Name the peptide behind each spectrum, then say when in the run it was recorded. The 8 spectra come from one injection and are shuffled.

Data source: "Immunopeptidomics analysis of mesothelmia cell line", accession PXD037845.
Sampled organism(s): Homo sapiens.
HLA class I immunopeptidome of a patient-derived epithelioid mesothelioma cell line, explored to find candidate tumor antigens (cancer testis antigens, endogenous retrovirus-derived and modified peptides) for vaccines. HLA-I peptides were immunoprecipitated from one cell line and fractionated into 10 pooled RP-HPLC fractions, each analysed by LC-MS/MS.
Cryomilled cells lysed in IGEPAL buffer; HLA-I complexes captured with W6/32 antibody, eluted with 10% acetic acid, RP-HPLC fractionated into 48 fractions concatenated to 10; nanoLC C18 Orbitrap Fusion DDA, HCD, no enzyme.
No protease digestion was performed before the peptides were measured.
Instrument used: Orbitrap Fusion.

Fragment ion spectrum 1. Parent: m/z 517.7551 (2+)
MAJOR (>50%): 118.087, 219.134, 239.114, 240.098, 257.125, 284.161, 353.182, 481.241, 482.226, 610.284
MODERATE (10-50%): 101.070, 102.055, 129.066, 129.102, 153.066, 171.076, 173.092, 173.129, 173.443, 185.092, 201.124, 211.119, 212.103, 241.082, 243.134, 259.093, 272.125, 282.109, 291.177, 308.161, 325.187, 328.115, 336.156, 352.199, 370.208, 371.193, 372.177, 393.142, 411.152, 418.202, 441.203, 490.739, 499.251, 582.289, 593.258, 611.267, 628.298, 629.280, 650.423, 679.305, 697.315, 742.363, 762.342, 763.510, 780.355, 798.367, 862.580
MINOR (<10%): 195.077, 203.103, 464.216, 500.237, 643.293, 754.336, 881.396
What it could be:
1. QQIEESTTV 99%
Annotated peaks:
  118.09 y1 +V
  219.13 y2 +T
  257.13 b2 +QQ
  370.21 b3 +I
  499.25 b4 +E
  628.30 b5 +E
  201.12 y2-H2O
  239.11 b2-H2O
  240.10 b2-NH3
  352.20 b3-H2O
  353.18 b3-NH3
  481.24 b4-H2O
  482.23 b4-NH3
  610.28 b5-H2O
  611.27 b5-NH3
  697.32 b6-H2O
  798.37 b7-H2O
  101.07 a1
  185.09 int(TT-H2O)
  203.10 int(TT)
  241.08 int(EE-H2O)
  243.13 int(IE)
  259.09 int(EE)
  371.19 int(QIE)
  372.18 int(IEE)
  500.24 int(QIEE)
  102.06 immonium E
Elution time: 35.8 minutes

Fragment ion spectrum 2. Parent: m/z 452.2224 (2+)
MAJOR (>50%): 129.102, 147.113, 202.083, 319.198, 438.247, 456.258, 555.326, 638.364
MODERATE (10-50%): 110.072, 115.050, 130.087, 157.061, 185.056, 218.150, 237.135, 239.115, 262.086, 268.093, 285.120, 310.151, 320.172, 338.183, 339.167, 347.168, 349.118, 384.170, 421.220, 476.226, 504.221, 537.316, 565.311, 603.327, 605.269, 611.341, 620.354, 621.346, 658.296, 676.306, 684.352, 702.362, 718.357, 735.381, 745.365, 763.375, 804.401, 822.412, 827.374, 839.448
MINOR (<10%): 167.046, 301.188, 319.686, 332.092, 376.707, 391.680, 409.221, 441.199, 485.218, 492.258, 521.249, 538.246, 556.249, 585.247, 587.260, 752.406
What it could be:
1. SNM[+15.9949]VHTAK 99%
Annotated peaks:
  147.11 y1 +K
  218.15 y2 +A
  319.20 y3 +T
  456.26 y4 +H
  555.33 y5 +V
  702.36 y6 +M[+15.9949]
  202.08 b2 +SN
  349.12 b3 +M[+15.9949]
  585.25 b5 +VH
  129.10 y1-H2O
  130.09 y1-NH3
  301.19 y3-H2O
  438.25 y4-H2O
  537.32 y5-H2O
  638.36 y6-CH4SO
  684.35 y6-H2O
  752.41 y7-CH4SO
  185.06 b2-NH3
  285.12 b3-CH4SO
  332.09 b3-NH3
  521.25 b5-CH4SO
  237.14 int(VH)
  239.12 int(HT)
  262.09 int(NM[+15.9949])
  310.15 int(HTA)
  320.17 int(VHT-H2O)
  338.18 int(VHT)
  384.17 int(M[+15.9949]VH)
  409.22 int(VHTA)
  485.22 int(M[+15.9949]VHT)
  110.07 immonium H
Elution time: 19.0 minutes

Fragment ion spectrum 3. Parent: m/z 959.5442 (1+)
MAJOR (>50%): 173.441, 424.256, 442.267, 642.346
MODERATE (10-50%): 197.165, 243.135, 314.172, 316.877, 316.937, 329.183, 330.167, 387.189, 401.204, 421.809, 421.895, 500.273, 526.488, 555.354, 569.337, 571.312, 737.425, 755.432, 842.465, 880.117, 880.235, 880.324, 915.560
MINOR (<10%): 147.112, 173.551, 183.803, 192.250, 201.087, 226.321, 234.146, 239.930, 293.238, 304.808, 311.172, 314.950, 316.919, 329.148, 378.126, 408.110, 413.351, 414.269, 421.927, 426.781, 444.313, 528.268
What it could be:
1. AEKLEALSV 99%
Annotated peaks:
  201.09 b2 +AE
  329.18 b3 +K
  442.27 b4 +L
  571.31 b5 +E
  642.35 b6 +A
  755.43 b7 +L
  842.47 b8 +S
  500.27 y5-H2O
  424.26 b4-H2O
  737.43 b7-H2O
  414.27 a4
  243.14 int(LE)
  314.17 int(LEA)
  401.20 int(EALS)
Elution time: 46.3 minutes

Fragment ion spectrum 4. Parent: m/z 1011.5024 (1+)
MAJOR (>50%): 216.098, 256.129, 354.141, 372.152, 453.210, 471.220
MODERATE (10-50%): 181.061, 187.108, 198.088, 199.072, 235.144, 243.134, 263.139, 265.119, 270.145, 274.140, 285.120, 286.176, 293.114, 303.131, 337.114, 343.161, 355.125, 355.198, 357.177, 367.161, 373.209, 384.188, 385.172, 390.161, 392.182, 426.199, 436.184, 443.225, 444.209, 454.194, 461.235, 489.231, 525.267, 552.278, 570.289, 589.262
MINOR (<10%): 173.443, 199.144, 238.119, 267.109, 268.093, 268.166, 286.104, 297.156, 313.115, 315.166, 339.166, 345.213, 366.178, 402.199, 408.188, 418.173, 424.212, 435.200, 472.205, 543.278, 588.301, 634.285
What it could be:
1. SQSSVVYEI 99%
Annotated peaks:
  424.21 y3 +YEI
  216.10 b2 +SQ
  303.13 b3 +S
  390.16 b4 +S
  489.23 b5 +V
  588.30 b6 +V
  243.13 y2-H2O
  372.15 b4-H2O
  471.22 b5-H2O
  472.21 b5-NH3
  570.29 b6-H2O
  461.24 a5
  256.13 int(SSV-H2O)
  268.17 int(SVV-H2O)
  274.14 int(SSV)
  286.18 int(SVV)
  373.21 int(SSVV)
  392.18 int(VYE)
  402.20 int(QSSV)
Elution time: 61.6 minutes

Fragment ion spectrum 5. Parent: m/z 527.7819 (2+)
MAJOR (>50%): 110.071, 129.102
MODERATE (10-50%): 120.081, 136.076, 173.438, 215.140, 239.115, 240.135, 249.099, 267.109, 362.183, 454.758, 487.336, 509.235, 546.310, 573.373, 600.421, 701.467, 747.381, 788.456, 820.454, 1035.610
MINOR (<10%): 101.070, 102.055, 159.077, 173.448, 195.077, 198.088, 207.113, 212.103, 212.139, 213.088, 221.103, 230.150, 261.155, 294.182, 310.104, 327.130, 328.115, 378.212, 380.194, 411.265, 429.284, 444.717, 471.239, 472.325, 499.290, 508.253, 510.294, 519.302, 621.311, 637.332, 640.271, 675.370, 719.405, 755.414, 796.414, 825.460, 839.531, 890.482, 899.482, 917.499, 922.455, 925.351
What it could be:
1. HELEKQGTI 99%
Annotated peaks:
  675.37 y6
  788.46 y7 +L
  917.50 y8 +E
  267.11 b2 +HE
  380.19 b3 +L
  509.24 b4 +E
  637.33 b5 +K
  215.14 y2-H2O
  899.48 y8-H2O
  249.10 b2-H2O
  362.18 b3-H2O
  747.38 b6-H2O
  239.12 a2
  499.29 int(LEKQ)
  101.07 immonium Q
  102.06 immonium E
  110.07 immonium H
Elution time: 23.3 minutes

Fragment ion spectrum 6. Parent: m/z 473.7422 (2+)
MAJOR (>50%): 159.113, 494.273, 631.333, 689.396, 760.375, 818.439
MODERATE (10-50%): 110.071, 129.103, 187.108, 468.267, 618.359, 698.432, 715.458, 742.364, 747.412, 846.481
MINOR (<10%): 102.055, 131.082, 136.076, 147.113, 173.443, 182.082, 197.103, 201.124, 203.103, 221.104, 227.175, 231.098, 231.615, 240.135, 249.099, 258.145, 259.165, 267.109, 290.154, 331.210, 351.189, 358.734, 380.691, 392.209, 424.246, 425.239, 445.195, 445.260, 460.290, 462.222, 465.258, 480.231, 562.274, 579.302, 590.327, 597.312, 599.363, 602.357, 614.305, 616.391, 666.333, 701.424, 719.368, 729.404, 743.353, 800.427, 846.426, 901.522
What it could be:
1. SVEHGRVY 99%
Annotated peaks:
  182.08 y1 +Y
  494.27 y4 +GRV
  631.33 y5 +H
  760.38 y6 +E
  380.69 y6 2+
  187.11 b2 +SV
  666.33 b6
  614.31 y5-NH3
  742.36 y6-H2O
  743.35 y6-NH3
  159.11 a2
  249.10 int(EH-H2O)
  267.11 int(EH)
  351.19 int(HGR)
  480.23 int(EHGR)
  102.06 immonium E
  110.07 immonium H
  136.08 immonium Y
Elution time: 21.5 minutes

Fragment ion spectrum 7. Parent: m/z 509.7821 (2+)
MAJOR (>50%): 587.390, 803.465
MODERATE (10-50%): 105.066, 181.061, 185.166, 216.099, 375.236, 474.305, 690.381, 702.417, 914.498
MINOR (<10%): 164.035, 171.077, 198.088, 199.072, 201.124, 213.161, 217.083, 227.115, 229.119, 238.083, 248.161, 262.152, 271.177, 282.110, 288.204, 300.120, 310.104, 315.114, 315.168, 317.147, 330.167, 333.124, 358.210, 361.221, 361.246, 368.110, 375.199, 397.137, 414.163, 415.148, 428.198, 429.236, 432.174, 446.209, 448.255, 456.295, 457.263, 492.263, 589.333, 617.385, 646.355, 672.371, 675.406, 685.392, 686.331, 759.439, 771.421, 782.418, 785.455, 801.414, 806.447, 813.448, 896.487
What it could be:
1. SQTDLVSRL 99%
Annotated peaks:
  288.20 y2 +RL
  375.24 y3 +S
  474.31 y4 +V
  587.39 y5 +L
  702.42 y6 +D
  803.47 y7 +T
  216.10 b2 +SQ
  317.15 b3 +T
  432.17 b4 +D
  271.18 y2-NH3
  358.21 y3-NH3
  456.30 y4-H2O
  685.39 y6-NH3
  785.46 y7-H2O
  914.50 y8-NH3
  457.26 y8-H2O 2+
  198.09 b2-H2O
  199.07 b2-NH3
  300.12 b3-NH3
  414.16 b4-H2O
  415.15 b4-NH3
  185.17 int(LV-CO)
  201.12 int(DL-CO)
  213.16 int(LV)
  217.08 int(TD)
  229.12 int(DL)
  330.17 int(TDL)
  429.24 int(TDLV)
Elution time: 46.9 minutes

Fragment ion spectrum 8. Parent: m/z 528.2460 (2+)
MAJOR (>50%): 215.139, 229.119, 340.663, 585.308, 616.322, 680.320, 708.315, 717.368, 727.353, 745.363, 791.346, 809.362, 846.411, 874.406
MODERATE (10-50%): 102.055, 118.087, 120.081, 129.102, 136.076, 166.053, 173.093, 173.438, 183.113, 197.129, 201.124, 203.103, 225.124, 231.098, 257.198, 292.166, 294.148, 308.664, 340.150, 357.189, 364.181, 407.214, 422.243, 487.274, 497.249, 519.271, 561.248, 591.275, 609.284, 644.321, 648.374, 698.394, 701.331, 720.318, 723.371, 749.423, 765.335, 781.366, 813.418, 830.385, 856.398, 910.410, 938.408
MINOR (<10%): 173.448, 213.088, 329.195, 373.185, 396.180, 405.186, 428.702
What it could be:
1. AERM[+15.9949]GFTEV 99%
Annotated peaks:
  118.09 y1 +V
  357.19 b3 +AER
  561.25 b5 +M[+15.9949]G
  708.32 b6 +F
  809.36 b7 +T
  405.19 b7 2+
  938.41 b8 +E
  229.12 y2-H2O
  497.25 b5-CH4SO
  644.32 b6-CH4SO
  745.36 b7-CH4SO
  791.35 b7-H2O
  396.18 b7-H2O 2+
  874.41 b8-CH4SO
  173.09 a2
  329.20 a3
  680.32 a6
  781.37 a7
  910.41 a8
  102.06 immonium E
  120.08 immonium F
Elution time: 32.2 minutes